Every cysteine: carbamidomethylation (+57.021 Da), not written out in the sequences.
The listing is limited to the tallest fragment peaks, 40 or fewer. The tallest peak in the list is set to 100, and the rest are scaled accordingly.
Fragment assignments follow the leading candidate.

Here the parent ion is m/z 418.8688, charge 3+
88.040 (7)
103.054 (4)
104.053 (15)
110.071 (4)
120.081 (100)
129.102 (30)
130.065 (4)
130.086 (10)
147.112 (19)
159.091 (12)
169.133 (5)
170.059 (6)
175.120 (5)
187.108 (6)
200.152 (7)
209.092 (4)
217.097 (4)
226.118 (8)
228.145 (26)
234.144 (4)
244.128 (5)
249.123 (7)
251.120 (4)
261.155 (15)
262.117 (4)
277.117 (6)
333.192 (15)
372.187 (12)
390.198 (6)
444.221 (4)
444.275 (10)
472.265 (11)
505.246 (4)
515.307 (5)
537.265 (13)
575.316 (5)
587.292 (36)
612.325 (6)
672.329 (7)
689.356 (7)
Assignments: 147.112 -> y1, 261.155 -> y2, 390.198 -> y3, 537.265 -> y4, 228.145 -> b2, 472.265 -> b4, 587.292 -> b5, 129.102 -> y1-H2O, 130.086 -> y1-NH3, 244.128 -> y2-NH3, 372.187 -> y3-H2O, 200.152 -> a2, 249.123 -> int FE-CO, 277.117 -> int FE, 88.040 -> D immonium, 104.053 -> M immonium, 120.081 -> F immonium
Candidate peptides:
  RAPFDMFENK: 0.99
Modified residues: none
Error: -1.4 ppm
Intensity explained: 70%
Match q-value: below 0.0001
Organism: Mytilus edulis
Measured neutral mass: 1253.585 Da
Stretches of unproven order: R1-A2, P3-F4

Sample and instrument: The sample was taken from Mytilus edulis. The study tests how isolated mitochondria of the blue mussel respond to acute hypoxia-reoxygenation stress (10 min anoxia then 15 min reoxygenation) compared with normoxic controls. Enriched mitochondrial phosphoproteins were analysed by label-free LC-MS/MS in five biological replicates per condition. Conditions of this sample: material: digestive gland mitochondria; extract: phosphoprotein enrichment; treatment: normoxic control. Peptides were generated by digestion with trypsin. Instrument | Q Exactive.